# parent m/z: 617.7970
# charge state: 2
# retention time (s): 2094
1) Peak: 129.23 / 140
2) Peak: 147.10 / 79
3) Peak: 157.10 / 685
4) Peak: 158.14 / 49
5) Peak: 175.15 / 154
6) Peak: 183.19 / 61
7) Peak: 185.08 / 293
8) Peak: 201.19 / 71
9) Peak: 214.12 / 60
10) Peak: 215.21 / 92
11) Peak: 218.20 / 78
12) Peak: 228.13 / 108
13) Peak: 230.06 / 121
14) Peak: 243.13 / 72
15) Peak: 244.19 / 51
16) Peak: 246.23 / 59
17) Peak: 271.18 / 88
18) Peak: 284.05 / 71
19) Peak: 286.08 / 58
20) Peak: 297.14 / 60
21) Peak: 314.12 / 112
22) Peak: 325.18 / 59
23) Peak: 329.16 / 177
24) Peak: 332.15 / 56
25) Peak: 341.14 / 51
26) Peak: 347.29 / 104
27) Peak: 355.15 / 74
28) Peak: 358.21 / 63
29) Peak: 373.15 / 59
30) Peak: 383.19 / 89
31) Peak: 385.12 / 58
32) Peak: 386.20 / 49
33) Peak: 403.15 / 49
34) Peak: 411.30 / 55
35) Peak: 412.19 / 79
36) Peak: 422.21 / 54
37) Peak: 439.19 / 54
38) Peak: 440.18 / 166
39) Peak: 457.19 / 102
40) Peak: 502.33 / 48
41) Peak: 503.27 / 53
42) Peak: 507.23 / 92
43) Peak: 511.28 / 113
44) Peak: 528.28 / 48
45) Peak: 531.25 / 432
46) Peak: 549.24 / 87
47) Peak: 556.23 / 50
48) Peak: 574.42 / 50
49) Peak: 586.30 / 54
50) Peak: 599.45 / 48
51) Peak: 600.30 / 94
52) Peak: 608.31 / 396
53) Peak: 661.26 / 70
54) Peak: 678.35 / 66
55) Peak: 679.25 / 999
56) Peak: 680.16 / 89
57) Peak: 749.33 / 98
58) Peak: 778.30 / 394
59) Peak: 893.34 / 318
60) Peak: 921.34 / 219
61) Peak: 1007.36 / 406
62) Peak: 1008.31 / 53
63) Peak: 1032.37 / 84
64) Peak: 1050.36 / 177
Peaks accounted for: {"y(1) +R": 175.15, "y(2) +A": 246.23, "y(3) +T": 347.29, "y(4) +C[+57.0215]": 507.23, "y(5) +T": 608.31, "y(6) +A": 679.25, "y(7) +V": 778.30, "y(8) +D": 893.34, "y(9) +N": 1007.36, "b(2) +AG": 129.23, "b(3) +V": 228.13, "b(5) +ND": 457.19, "b(6) +V": 556.23, "y(1)-H2O": 157.10, "y(3)-H2O": 329.16, "y(6)-H2O": 661.26, "b(4)-NH3": 325.18, "b(5)-H2O": 439.19, "b(5)-NH3": 440.18, "a(4)": 314.12, "a(6)": 528.28, "y(6)+i": 680.16, "y(9)+i": 1008.31}
Best hit: AGVNDVATC[+57.0215]TAR
Confidence: very high
Molecular formula: C48H83N17O19S
Precursor error: +1.8 ppm
Bonds covered: 10 of 11
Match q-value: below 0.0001
Order taken from the database: A1-G2

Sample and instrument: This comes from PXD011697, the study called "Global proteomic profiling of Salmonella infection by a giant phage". Derived from Salmonella phage SPN3US. Experimental condition: material: cells; medium: M9CA medium with glucose. Enzymatic digestion was performed using trypsin. The spectra were recorded on Orbitrap Fusion Lumos. MS2 resolution: low (0.5 m/z tolerance).